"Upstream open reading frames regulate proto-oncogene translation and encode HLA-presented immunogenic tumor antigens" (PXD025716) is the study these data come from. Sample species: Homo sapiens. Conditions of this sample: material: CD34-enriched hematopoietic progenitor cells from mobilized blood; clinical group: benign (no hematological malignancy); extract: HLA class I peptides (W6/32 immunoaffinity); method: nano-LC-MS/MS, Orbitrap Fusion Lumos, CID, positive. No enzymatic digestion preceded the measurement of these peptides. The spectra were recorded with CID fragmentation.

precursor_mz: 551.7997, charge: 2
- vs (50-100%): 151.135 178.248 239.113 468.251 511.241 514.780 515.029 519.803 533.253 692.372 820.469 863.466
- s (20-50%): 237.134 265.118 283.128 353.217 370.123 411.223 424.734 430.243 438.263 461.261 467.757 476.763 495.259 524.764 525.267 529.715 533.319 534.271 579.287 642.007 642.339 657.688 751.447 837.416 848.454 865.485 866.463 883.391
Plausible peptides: {"HVENVIKTY": "99%"}
Modified residues: none
Chemical formula: C50H79N13O15
Theoretical neutral mass: 1101.5819 Da
Precursor error: +2.7 ppm
Backbone bonds with an ion: 5 of 8
Order not fixed by the main ion series: H1-V2, E3-V5
Peak annotations: 283.128: y2; 411.223: y3; 866.463: y7; 237.134: b2; 579.287: b5; 692.372: b6; 820.469: b7; 461.261: b8²⁺; 265.118: y2-H2O; 848.454: y7-H2O